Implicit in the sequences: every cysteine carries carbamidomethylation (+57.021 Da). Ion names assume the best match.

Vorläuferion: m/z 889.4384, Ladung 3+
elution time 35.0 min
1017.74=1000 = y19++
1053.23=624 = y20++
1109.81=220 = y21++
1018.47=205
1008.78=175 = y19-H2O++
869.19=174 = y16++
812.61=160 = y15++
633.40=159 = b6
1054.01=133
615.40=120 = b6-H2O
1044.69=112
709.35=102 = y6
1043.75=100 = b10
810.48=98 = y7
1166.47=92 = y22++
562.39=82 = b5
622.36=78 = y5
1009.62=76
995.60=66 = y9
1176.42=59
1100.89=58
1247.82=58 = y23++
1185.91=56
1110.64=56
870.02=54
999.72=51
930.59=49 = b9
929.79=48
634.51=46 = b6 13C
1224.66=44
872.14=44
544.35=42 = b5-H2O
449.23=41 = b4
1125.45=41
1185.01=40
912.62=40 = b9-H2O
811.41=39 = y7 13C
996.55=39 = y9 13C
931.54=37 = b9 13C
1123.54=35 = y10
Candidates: {"TAYLLAPSIISGDQIQNATSGM[Oxidation]DQR": "99%"}
PTMs: oxidation on M22
Elemental formula: C112H184N32O41S
Explained intensity: 77%
Backbone bonds with an ion: 12 of 24
From protein: Protein translocase subunit SecD (secD, P9WGP1)
Residues: 259-283
Observed mass: 2665.293 Da
Residues whose order the peaks leave open: T1-A2, P7-I9, S11-I15, N17-A18, G21-R25

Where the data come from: The sample material stems from Mycobacterium tuberculosis variant bovis BCG. The proteomes of membrane vesicles (extracellular vesicles) from Mycobacterium bovis BCG were compared between two culture conditions: static culture in Sauton's medium, used for vaccine production, and planktonic culture in Mueller-Hinton II broth. Two samples came from each condition. The sample: strain: BCG; material: membrane vesicles; extract: SDS-PAGE in-gel tryptic digest. Proteins were subjected to digestion with trypsin. Instrument of acquisition: LTQ Orbitrap Velos Pro. Expect fragment mass errors of up to 0.5 m/z.